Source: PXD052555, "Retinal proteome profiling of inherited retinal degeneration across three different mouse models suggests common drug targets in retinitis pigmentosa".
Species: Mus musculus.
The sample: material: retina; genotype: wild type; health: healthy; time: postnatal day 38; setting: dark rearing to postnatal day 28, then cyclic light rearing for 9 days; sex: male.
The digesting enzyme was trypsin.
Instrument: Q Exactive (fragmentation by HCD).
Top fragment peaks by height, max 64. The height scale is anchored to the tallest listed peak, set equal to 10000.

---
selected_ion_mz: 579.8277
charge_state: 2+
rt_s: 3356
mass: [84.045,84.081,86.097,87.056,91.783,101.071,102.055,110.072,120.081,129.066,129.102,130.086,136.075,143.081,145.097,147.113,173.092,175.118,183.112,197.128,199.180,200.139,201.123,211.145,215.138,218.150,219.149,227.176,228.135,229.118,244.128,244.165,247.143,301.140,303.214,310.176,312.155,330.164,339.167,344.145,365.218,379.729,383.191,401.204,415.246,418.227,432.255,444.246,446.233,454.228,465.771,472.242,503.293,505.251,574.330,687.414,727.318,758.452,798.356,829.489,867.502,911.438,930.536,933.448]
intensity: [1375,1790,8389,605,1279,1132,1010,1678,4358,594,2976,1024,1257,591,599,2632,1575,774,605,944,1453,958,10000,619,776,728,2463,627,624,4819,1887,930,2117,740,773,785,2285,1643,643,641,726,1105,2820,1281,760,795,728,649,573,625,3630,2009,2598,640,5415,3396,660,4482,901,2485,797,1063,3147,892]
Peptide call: DITAALAAERK [firm, 99%]
Precursor mass error: +0.4 ppm
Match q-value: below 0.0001
Species: Mus musculus
Neutral mass: 1157.641 Da
Residues whose order the peaks leave open: D1-I2
Assignments: immonium E-H2O (84.05), immonium K-NH3 (84.08), immonium L/I (86.10), immonium E (102.06), y1-H2O (129.10), y1-NH3 (130.09), int(AA) (143.08), int(TA-CO) (145.10), y1 (147.11), int(TA) (173.09), int(IT-H2O) (197.13), a2 (201.12), int(IT) (215.14), b2 (229.12), int(TAA) (244.13), y2 (303.21), b3-H2O (312.16), b3 (330.16), y7++ (379.73), b4-H2O (383.19), b4 (401.20), y8++ (415.25), y3 (432.26), a5 (444.25), b5-H2O (454.23), y9++ (465.77), b5 (472.24), y4 (503.29), y5 (574.33), y6 (687.41), y7 (758.45), y8 (829.49), y9 (930.54)